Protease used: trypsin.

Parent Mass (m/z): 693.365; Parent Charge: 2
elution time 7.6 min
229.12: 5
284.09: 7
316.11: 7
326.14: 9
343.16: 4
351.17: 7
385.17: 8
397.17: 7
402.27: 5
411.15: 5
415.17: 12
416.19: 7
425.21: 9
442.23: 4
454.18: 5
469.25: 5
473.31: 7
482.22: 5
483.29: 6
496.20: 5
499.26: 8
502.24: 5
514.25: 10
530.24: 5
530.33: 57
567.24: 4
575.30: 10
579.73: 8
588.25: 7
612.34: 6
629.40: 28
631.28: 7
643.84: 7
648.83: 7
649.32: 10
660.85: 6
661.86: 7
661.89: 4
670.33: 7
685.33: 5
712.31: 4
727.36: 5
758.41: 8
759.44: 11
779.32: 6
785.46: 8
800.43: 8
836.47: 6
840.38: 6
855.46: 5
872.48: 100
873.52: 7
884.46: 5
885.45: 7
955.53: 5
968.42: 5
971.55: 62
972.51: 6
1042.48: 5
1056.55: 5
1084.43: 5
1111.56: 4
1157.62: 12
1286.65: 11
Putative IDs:
1. VEGEVNEVGAGVVK - near certain, 99%
Calculated monoisotopic mass: 1384.7198 Da
Explained intensity: 52%
Marked peaks:
229.12: 5 = b(2)
284.09: 7 = ?
316.11: 7 = ?
326.14: 9 = ?
343.16: 4 = int. EVN
351.17: 7 = ?
385.17: 8 = ?
397.17: 7 = b(4)-H2O
402.27: 5 = y(4)
411.15: 5 = ?
415.17: 12 = b(4)
416.19: 7 = ?
425.21: 9 = ?
442.23: 4 = int. VNEV
454.18: 5 = ?
469.25: 5 = ?
473.31: 7 = y(5)
482.22: 5 = ?
483.29: 6 = ?
496.20: 5 = ?
499.26: 8 = ?
502.24: 5 = ?
514.25: 10 = b(5)
530.24: 5 = ?
530.33: 57 = y(6)
567.24: 4 = ?
575.30: 10 = ?
579.73: 8 = ?
588.25: 7 = ?
612.34: 6 = ?
629.40: 28 = y(7)
631.28: 7 = ?
643.84: 7 = y(13) 2+
648.83: 7 = ?
649.32: 10 = ?
660.85: 6 = ?
661.86: 7 = ?
661.89: 4 = ?
670.33: 7 = ?
685.33: 5 = ?
712.31: 4 = ?
727.36: 5 = ?
758.41: 8 = ?
759.44: 11 = ?
779.32: 6 = ?
785.46: 8 = ?
800.43: 8 = ?
836.47: 6 = ?
840.38: 6 = ?
855.46: 5 = y(9)-NH3
872.48: 100 = y(9)
873.52: 7 = ?
884.46: 5 = ?
885.45: 7 = ?
955.53: 5 = ?
968.42: 5 = ?
971.55: 62 = y(10)
972.51: 6 = ?
1042.48: 5 = ?
1056.55: 5 = ?
1084.43: 5 = ?
1111.56: 4 = ?
1157.62: 12 = y(12)
1286.65: 11 = y(13)